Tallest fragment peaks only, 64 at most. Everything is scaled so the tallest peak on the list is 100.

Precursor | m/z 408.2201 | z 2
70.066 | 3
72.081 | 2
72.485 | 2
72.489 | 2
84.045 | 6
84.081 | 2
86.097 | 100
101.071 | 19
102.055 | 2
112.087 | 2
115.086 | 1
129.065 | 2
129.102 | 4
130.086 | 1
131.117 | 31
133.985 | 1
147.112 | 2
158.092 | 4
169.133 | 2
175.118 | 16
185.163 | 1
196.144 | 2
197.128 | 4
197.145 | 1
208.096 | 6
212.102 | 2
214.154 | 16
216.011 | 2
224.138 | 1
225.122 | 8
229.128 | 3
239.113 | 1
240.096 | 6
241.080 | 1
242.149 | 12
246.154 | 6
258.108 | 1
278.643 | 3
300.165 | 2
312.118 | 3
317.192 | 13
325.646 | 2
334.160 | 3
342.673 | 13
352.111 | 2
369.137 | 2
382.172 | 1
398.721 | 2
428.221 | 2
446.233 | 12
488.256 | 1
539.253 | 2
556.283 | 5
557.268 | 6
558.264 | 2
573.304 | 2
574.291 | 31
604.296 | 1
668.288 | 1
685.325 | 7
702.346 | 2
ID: LQQEAAR
Confidence: 99%
Calculated monoisotopic mass: 814.4297 Da | Mass error: -5.0 ppm | Intensity explained: 75% | Bond coverage: 6 of 6 | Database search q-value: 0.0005 | Protein: DNA topoisomerase 1 (topA, A0A0K2G8P4) | Location: 266-272 | Observed mass: 814.426 Da
Peak assignments: 84.045 [imm E-H2O]; 86.097 [imm L/I]; 101.071 [imm Q]; 102.055 [imm E]; 112.087 [imm R-NH3]; 158.092 [y1-NH3]; 175.118 [y1]; 214.154 [a2]; 224.138 [b2-H2O]; 225.122 [b2-NH3]; 229.128 [y2-NH3]; 240.096 [internal QE-H2O]; 242.149 [b2]; 246.154 [y2]; 258.108 [internal QE]; 278.643 [y5-H2O 2+]; 300.165 [y3-NH3]; 317.192 [y3]; 342.673 [y6-H2O 2+]; 428.221 [y4-H2O]; 446.233 [y4]; 556.283 [y5-H2O]; 557.268 [y5-NH3]; 574.291 [y5]; 685.325 [y6-NH3]; 702.346 [y6]

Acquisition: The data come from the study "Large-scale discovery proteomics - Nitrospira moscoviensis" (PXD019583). Sample source (organism): Nitrospira moscoviensis. Sample conditions: run type: fraction series; strain: M-1; genome: NZ_CP011801.1; material: cells; medium: NOB mineral salts medium with nitrite; setting: membrane bioreactor, steady state; extract: soluble protein fraction, high pH reversed-phase fractionated; fraction: high pH fraction 1. The proteins had been digested by trypsin. The instrument was Q Exactive.